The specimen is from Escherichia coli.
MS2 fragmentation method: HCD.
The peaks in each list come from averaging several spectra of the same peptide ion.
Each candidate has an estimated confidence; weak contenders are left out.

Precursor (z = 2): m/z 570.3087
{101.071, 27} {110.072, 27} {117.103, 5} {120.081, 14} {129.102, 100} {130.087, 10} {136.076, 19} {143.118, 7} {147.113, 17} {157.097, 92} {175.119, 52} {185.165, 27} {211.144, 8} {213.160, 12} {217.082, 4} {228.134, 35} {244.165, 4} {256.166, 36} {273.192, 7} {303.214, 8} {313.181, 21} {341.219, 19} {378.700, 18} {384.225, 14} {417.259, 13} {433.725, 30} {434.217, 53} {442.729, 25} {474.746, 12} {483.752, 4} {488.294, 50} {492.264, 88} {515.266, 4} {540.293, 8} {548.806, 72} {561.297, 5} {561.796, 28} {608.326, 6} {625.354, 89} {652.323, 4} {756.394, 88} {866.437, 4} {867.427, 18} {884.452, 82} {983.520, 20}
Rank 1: [Carbamyl]-IVQMHANKR 0.99
Modifications: carbamylation on the N-terminus
Elemental formula: C47H82N18O13S
Calculated monoisotopic mass: 1138.6029 Da
Backbone bonds with an ion: 8 of 8
Protein match: Elongation factor G (fusA, P0A6M8)
Organism: Escherichia coli
Order not shown by the fragments: none
Explained peaks: Imm-Q 101.071, Imm-H 110.072, a1 129.102, b1 157.097, y1 175.119, int VQ 228.134, b2 256.166, y2 303.214, y5(2+) 313.181, y6(2+) 378.700, b3 384.225, y3 417.259, y7-NH3(2+) 434.217, y7(2+) 442.729, y8-NH3(2+) 483.752, y4 488.294, y8(2+) 492.264, b4 515.266, parent-NH3(2+) 561.796, y5-NH3 608.326, y5 625.354, b5 652.323, y6 756.394, y7-NH3 867.427, y7 884.452, y8 983.520